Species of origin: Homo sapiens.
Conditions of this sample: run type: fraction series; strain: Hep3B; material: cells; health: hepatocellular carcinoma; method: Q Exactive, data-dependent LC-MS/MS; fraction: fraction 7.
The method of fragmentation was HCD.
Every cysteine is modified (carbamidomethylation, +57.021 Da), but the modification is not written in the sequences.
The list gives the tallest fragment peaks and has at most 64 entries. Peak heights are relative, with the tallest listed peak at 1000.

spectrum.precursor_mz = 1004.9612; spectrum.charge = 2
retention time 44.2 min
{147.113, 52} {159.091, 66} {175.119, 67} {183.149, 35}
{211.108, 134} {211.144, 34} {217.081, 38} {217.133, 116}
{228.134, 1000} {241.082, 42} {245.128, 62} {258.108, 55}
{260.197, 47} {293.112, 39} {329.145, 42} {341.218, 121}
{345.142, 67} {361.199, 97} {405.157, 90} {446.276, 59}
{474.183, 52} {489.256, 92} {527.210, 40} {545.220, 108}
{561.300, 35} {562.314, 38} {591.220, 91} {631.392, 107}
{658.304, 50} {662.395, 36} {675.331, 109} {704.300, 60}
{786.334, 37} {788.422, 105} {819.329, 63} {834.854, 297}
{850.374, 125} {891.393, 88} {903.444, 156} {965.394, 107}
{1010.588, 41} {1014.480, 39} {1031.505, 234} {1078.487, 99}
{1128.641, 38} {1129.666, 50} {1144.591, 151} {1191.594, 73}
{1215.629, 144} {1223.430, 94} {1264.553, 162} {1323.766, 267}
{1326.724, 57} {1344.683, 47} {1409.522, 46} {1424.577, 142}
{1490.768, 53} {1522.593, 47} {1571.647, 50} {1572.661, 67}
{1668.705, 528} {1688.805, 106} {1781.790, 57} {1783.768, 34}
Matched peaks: 147.113 (y1), 260.197 (y2), 446.276 (y3), 561.300 (y4), 850.374 (y6), 965.394 (y7), 1078.487 (y8), 1264.553 (y10), 1424.577 (y11), 1571.647 (y12), 786.334 (y12 2+), 1668.705 (y13), 834.854 (y13 2+), 1781.790 (y14), 891.393 (y14 2+), 228.134 (b2), 341.218 (b3), 211.108 (b2-NH3), 183.149 (int. IP-CO), 211.144 (int. IP), 217.133 (int. PF-CO), 245.128 (int. PF), 405.157 (int. PFC), 591.220 (int. PFCGE), 159.091 (immonium W), 1572.661 (y12 isotope)
Suggested sequence: VQIPFCGEIDCEDWIK
Certainty: almost certain
Elemental formula: C89H133N21O28S2; Calculated monoisotopic mass: 2007.9070 Da; Backbone bonds with an ion: 12 of 15; Protein: Bifunctional glutamate/proline--tRNA ligase (EPRS1, P07814); Taxon: Homo sapiens; Neutral mass: 2007.908 Da